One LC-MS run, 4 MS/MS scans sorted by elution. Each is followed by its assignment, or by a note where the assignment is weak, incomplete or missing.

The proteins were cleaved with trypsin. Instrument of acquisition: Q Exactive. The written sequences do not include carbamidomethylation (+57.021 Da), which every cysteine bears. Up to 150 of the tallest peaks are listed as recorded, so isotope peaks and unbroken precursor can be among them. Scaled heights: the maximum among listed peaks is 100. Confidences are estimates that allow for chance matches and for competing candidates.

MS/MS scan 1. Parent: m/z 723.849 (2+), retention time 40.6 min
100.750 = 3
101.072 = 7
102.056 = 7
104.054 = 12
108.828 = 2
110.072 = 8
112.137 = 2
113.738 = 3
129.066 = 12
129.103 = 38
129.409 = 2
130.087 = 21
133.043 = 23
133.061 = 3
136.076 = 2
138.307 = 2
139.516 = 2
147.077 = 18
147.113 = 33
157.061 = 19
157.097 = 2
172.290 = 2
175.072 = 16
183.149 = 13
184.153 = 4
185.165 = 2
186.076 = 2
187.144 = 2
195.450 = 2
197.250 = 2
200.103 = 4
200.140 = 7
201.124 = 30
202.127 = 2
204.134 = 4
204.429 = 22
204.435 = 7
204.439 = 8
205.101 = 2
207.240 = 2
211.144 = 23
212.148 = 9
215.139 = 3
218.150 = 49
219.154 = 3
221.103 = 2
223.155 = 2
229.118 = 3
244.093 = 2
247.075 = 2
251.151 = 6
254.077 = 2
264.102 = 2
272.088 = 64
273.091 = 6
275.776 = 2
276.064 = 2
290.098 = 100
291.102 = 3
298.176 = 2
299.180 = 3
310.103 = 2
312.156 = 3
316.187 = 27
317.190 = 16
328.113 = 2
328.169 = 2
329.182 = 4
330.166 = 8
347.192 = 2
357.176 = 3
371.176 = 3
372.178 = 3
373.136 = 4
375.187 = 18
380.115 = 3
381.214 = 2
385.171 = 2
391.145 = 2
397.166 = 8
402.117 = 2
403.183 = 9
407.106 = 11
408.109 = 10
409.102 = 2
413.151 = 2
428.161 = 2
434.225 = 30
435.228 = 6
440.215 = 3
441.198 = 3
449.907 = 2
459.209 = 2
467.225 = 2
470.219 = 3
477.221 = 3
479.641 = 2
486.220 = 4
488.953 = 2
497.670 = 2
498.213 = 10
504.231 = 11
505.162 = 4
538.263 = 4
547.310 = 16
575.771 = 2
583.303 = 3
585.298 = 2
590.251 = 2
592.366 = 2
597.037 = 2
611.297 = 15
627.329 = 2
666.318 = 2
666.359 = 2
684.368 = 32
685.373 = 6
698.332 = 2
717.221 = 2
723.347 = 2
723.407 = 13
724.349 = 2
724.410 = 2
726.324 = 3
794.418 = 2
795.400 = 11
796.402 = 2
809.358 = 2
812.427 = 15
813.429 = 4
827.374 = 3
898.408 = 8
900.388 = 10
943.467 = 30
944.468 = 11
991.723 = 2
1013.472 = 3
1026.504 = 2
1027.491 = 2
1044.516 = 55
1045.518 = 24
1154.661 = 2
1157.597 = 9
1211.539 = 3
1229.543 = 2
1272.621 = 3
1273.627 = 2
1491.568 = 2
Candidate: unknown
Measured neutral mass: 1445.683 Da

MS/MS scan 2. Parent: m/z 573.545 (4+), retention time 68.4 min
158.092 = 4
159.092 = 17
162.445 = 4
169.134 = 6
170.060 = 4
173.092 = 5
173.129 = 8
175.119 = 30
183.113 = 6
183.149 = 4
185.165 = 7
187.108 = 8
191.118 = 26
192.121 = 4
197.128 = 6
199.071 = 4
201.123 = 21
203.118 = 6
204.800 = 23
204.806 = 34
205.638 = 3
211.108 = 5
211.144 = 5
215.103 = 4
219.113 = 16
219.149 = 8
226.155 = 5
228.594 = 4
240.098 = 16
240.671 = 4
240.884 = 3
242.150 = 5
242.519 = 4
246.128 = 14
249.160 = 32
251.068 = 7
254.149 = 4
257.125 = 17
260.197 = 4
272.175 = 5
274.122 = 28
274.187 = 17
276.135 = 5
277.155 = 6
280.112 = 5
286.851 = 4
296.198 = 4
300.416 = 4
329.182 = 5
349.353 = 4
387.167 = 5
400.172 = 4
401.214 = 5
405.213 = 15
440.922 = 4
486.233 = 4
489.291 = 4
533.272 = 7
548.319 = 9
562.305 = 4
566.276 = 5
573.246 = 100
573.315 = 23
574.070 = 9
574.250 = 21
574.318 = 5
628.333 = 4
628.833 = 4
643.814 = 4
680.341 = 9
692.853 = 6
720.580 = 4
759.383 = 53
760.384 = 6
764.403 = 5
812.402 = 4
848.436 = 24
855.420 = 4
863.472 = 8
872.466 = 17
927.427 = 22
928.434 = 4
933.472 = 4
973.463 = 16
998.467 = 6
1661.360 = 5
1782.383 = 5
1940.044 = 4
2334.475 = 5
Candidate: YLQQFVQEDIEGHRPIYR (0.90)
Matched intensity: 14%
Measured neutral mass: 2290.151 Da
Peak identities: 158.09 y1-NH3, 175.12 y1, 249.16 a2, 277.16 b2, 405.21 b3, 533.27 b4, 548.32 y4, 562.31 y9-NH3^2, 628.33 y10^2, 628.83 y10^2 iso1, 680.34 b5, 692.85 y11^2

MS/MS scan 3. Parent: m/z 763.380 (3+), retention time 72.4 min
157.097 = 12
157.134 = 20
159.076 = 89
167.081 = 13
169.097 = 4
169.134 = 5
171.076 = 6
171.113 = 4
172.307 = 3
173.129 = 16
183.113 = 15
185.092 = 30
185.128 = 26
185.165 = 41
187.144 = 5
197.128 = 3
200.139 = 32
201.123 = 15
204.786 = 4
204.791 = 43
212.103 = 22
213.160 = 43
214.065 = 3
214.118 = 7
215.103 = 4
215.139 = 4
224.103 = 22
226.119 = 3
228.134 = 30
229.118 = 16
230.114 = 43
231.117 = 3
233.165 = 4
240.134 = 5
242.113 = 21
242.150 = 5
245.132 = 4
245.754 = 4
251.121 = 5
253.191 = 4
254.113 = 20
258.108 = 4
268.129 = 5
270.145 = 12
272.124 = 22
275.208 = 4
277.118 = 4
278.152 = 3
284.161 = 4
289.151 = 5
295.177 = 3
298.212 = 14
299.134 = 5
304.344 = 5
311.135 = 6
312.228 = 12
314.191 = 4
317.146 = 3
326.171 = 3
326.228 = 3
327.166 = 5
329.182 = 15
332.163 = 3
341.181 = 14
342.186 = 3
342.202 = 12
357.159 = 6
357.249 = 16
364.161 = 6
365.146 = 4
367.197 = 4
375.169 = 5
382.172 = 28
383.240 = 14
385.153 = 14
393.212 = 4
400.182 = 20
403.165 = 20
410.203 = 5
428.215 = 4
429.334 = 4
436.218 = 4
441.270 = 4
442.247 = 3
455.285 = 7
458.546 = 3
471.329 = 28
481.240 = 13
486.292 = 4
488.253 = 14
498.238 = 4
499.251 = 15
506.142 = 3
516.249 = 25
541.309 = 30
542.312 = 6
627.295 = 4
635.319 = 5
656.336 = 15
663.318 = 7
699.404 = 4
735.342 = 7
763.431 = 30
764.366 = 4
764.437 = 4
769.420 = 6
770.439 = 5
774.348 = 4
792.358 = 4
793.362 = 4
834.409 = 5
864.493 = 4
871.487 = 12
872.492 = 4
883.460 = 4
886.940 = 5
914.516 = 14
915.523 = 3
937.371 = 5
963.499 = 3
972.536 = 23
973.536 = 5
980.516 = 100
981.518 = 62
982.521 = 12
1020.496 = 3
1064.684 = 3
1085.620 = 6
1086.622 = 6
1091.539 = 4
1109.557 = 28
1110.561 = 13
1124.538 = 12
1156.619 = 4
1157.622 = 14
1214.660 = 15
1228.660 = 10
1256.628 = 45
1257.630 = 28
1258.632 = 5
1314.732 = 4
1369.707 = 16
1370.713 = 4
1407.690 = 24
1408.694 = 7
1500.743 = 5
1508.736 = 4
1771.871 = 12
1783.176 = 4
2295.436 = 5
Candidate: no confident match
Measured neutral mass: 2287.118 Da

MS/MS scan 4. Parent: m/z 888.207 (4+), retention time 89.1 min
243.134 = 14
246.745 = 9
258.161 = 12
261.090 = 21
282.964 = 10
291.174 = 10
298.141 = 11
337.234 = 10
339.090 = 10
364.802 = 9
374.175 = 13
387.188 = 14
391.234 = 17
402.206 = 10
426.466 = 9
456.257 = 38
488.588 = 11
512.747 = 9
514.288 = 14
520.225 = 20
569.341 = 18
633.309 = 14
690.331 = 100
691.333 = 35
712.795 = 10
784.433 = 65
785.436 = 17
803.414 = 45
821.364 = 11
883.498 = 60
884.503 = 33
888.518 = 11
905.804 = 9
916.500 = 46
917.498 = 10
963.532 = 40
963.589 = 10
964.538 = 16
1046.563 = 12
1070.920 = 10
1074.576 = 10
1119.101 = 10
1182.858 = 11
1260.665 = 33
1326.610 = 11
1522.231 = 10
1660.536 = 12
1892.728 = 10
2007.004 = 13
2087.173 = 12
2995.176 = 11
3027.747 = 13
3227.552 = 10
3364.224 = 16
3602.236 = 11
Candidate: RIADISQVYTQNAQMRPLGCSMILIGIDEEK (0.90)
Matched intensity: 51%
Measured neutral mass: 3548.799 Da
Peak identities: 387.19 y3-H2O, 456.26 b4, 520.23 y4, 569.34 b5, 633.31 y5, 690.33 y6, 691.33 y6 iso1, 784.43 b7, 785.44 b7 iso1, 803.41 y7, 883.50 b8, 884.50 b8 iso1, 916.50 y8, 917.50 y8 iso1, 1046.56 b9